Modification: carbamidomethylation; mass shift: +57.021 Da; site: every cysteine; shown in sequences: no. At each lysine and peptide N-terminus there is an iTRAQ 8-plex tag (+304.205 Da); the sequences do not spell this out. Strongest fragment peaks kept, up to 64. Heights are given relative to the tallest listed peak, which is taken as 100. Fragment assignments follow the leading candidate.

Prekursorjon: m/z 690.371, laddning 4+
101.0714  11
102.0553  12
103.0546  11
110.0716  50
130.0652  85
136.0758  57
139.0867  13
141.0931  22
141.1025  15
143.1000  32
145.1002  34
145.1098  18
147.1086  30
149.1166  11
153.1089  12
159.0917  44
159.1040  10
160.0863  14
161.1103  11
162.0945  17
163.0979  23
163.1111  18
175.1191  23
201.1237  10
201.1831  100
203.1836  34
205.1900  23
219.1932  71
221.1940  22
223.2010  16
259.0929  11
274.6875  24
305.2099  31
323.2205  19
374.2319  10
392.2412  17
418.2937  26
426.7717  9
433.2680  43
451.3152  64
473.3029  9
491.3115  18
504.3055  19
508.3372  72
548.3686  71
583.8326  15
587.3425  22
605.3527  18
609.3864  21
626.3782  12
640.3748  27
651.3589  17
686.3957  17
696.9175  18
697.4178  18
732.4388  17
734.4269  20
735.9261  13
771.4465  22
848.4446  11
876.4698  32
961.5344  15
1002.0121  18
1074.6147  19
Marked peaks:
451.32 → y1
508.34 → y2
609.39 → y3
433.27 → b1
504.31 → b2
605.35 → b3
876.47 → b6
1002.01 → b16++
491.31 → y2-NH3
587.34 → b3-H2O
101.07 → immonium Q
102.06 → immonium E
305.21 → intact tag
Best candidate: QATVGDINTERPGMLDFTGK
Certainty: high, 90%
Other contenders: none in contention
Chemical formula: C105[13C]14H196N32[15N]2O38S
Monoisotopic mass: 2757.4581 Da
Matched intensity: 23%
Cleavages seen: 8 of 19
Protein match: Acyl-CoA-binding protein (DBI, P07108)
Protein positions: 34-53
Protein's organism: Homo sapiens
Precursor neutral mass: 2757.455 Da
Stretches of unproven order: V4-D6, I7-D16

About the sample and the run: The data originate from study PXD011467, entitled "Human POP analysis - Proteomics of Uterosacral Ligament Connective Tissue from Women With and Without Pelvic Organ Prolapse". Organism of origin: Homo sapiens. The sample: material: uterosacral ligament connective tissue. The peptides come from proteins digested with trypsin. Data acquired on Q Exactive.